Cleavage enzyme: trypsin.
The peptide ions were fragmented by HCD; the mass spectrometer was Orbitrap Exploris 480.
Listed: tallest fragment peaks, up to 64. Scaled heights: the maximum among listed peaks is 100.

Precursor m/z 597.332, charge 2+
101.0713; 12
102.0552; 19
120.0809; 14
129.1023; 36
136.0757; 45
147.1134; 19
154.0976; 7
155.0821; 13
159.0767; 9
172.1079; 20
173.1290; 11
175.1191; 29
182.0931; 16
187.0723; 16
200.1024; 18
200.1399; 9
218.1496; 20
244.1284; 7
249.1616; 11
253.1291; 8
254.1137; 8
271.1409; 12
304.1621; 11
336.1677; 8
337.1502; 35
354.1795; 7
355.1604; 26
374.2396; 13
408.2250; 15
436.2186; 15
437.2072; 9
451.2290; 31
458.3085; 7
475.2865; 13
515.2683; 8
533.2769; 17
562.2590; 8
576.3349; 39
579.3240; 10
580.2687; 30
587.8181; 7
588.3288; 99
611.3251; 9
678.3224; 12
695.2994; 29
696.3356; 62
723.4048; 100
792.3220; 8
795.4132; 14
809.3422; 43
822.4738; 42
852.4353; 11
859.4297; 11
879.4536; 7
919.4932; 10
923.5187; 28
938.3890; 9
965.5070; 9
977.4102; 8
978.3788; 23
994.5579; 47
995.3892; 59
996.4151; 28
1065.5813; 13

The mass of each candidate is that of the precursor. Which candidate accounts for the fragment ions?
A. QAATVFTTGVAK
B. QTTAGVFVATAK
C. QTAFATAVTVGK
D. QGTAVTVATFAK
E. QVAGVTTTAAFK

A = QAATVFTTGVAK. The counts of b and y ions that match are 12 for A, 3 for B, 2 for C, 3 for D and 2 for E.

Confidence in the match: very strong, 99%
Matched peaks: 147.1134 y1, 218.1496 y2, 374.2396 y4, 475.2865 y5, 576.3349 y6, 723.4048 y7, 822.4738 y8, 923.5187 y9, 994.5579 y10, 1065.5813 y11, 200.1024 b2, 271.1409 b3, 129.1023 y1-H2O, 200.1399 y2-H2O, 182.0931 b2-H2O, 253.1291 b3-H2O, 254.1137 b3-NH3, 354.1795 b4-H2O, 355.1604 b4-NH3, 859.4297 b9-H2O, 101.0713 a1, 172.1079 a2, 588.3288 p-H2O(2+), 159.0767 int. TG, 244.1284 int. AAT, 120.0809 immonium F
Probably co-isolated: KMVSSYVGENDEFER (3+), giving 175.1191 y1, 304.1621 y2, 451.2290 y3, 533.2769 b5, 580.2687 y4, 695.2994 y5, 696.3356 b6, 809.3422 y6, 938.3890 y7